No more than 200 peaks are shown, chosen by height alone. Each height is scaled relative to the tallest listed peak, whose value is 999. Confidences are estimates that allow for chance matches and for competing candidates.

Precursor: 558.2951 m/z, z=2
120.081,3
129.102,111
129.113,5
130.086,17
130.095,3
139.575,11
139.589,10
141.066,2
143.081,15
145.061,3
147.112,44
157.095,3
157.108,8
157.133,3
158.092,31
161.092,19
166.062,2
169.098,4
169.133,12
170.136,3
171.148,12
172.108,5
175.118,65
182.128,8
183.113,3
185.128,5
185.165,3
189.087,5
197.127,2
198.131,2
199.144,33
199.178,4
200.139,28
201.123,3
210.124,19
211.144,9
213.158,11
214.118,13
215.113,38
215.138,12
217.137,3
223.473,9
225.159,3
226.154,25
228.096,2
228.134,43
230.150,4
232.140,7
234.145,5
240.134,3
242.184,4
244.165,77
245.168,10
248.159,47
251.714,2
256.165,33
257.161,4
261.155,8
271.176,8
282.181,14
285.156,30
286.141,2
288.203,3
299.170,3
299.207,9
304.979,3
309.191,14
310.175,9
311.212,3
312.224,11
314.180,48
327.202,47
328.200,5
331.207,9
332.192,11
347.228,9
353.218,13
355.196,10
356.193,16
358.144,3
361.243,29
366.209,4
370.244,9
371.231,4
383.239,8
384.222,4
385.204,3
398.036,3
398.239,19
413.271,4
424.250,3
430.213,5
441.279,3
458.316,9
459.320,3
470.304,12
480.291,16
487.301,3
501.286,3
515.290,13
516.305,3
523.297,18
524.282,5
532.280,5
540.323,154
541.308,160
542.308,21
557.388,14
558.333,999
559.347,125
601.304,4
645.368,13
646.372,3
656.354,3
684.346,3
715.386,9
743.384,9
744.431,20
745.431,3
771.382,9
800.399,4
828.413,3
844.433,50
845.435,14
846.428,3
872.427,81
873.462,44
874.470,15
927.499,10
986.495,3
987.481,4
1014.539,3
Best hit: TSGLRPMEPK
Confidence in the match: 99%
Formula: C47H82N14O15S
Calculated monoisotopic mass: 1114.5805 Da
Explained intensity: 17%
Bond coverage: 6 of 9
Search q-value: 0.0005
From protein: Glycylpeptide N-tetradecanoyltransferase 2 (Nmt2, O70311)
Residues: 368-377
Assignments: 129.102 [y(1)-H2O+]; 872.427 [b(8)+]; 244.165 [y(2)+]; 844.433 [a(8)+]; 147.112 [y(1)+]; 226.154 [y(2)-H2O+]; 161.092 [a(2)+]; 130.086 [y(1)-NH3+]; 845.435 [a(8)+ isotope]; 515.290 [b(5)+]; 355.196 [y(3)-H2O+]; 245.168 [y(2)+ isotope]; 927.499 [y(8)+]; 715.386 [a(7)+]; 743.384 [b(7)+]; 129.113 [Imm-R]; 189.087 [b(2)+]; 601.304 [y(5)+]; 1014.539 [y(9)+]; 228.096 [b(3)-H2O+]

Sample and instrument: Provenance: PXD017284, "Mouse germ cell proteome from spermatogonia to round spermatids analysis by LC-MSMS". Material from Mus musculus was analysed. Recorded for this sample: material: male germ cells; fraction: fraction 4. Digestion enzyme: trypsin. Data were collected with HCD fragmentation on Q Exactive HF.